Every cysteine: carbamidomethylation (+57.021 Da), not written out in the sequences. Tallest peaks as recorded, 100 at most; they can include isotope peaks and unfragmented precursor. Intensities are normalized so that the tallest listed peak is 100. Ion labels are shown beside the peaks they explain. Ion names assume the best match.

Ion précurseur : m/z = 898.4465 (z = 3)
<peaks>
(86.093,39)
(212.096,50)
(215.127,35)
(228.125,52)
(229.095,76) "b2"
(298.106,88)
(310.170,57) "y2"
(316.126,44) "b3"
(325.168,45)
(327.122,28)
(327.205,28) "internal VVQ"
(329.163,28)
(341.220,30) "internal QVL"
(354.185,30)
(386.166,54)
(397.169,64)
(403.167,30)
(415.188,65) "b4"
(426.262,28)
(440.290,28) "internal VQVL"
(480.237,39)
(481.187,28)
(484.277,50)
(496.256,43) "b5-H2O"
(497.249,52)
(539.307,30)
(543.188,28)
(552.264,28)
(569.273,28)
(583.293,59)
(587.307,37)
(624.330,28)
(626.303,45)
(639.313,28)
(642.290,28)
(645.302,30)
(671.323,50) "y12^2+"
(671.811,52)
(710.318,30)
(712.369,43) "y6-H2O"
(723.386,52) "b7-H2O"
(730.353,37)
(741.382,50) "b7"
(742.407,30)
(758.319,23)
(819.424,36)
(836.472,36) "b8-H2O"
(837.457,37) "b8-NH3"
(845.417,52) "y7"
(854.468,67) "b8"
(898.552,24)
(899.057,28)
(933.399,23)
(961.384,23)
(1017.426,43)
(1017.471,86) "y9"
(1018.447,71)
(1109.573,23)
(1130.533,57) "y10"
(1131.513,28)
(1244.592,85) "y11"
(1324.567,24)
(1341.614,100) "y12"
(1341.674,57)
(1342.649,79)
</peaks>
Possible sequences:
* NNSVVQVLLAAGADPNLGDDFSSVYK 0.90
Modified residues: none | Formula: C118H185N31O41 | Theoretical neutral mass: 2692.3344 Da | Precursor mass error: -6.2 ppm | Bonds covered: 11 of 25 | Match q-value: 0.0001 | Protein match: Mitochondrial disaggregase (CLPB, Q9H078) | Species: Homo sapiens | Precursor neutral mass: 2692.318 Da | Order not shown by the fragments: V5-V7, L9-D14, G18-D19, D20-V24, Y25-K26

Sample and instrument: The origin of the sample is Homo sapiens. Sample details: strain: 201B7 induced pluripotent stem cell line (passage 32); material: cell lysate tryptic digest. Enzyme: trypsin. Run on TripleTOF 5600.